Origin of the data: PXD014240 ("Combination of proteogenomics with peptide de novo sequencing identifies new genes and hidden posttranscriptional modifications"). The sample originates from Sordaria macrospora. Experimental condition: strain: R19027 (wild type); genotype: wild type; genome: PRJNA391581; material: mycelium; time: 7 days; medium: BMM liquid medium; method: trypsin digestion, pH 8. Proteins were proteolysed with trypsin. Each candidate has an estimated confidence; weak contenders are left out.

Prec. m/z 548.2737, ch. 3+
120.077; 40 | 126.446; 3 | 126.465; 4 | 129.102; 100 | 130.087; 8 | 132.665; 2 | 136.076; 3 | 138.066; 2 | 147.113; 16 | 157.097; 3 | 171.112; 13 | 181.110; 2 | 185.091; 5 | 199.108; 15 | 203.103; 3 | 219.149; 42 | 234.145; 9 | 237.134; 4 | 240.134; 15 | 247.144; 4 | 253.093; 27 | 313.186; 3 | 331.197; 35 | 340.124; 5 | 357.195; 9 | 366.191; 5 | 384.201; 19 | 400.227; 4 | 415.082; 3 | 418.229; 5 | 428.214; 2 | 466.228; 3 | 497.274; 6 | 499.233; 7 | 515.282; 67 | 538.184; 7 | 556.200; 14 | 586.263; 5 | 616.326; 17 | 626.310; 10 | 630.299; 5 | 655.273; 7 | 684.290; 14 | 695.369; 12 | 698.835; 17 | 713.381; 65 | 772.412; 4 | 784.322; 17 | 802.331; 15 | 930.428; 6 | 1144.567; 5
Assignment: FVHDSSEKPTPSPSK
Posterior probability: 0.99
PTMs: none
Mass error: -0.4 ppm
Backbone bonds with an ion: 12 of 14
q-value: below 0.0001
Precursor neutral mass: 1641.799 Da
Fragment annotation:
y1-H2O 129.10
y1-NH3 130.09
y1 147.11
y3-H2O(2+) 157.10
internal-PT-CO 171.11
internal-PS 185.09
internal-PT 199.11
a2 219.15
y2 234.15
internal-VH 237.13
b2 247.14
internal-HD 253.09
y3-H2O 313.19
y3 331.20
internal-HDS 340.12
y7(2+) 357.20
b3-H2O 366.19
b3 384.20
y4 418.23
y13(3+) 466.23
y5-H2O 497.27
b4 499.23
y5 515.28
b5 586.26
y6 616.33
y12(2+) 630.30
b6-H2O 655.27
y7-H2O 695.37
y13(2+) 698.84
y7 713.38
b7-H2O 784.32
b7 802.33
b8 930.43
y11 1144.57